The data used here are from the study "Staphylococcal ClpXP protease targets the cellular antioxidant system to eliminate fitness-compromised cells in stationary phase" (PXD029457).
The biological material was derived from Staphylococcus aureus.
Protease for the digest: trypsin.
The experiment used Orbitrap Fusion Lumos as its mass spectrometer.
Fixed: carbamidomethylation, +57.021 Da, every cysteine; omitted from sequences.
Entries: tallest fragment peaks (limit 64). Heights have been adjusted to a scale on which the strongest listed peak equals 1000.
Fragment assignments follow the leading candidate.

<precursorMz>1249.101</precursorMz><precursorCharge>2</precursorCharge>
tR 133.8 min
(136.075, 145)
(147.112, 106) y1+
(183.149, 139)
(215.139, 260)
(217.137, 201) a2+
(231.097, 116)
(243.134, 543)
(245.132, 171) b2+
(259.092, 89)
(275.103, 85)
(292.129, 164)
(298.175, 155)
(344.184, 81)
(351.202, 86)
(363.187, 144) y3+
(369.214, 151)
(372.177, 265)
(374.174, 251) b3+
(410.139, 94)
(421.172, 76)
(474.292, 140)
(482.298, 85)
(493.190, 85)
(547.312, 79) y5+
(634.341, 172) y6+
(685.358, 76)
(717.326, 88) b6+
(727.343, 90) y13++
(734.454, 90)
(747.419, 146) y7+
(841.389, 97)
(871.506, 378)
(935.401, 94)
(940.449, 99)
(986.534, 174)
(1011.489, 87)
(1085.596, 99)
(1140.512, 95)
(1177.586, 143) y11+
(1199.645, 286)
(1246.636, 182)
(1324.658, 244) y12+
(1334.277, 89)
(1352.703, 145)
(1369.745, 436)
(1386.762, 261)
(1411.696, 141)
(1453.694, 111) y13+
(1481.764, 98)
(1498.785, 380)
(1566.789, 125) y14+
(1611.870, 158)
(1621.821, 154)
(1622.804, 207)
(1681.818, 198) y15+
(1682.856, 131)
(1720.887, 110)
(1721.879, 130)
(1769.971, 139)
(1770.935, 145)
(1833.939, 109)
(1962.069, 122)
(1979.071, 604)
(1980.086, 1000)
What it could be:
1) MLELDDVDLEFTEEALSAISEK (confidence 0.99)
Modified residues: none
Elemental formula: C108H173N23O42S
Theoretical neutral mass: 2496.1829 Da
Share of listed intensity explained: 20%
Bond coverage: 13 of 21
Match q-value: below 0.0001
Source protein: ATP-dependent Clp protease ATP-binding subunit ClpX (clpX, P63789)
Location: 334-355
Species: Staphylococcus aureus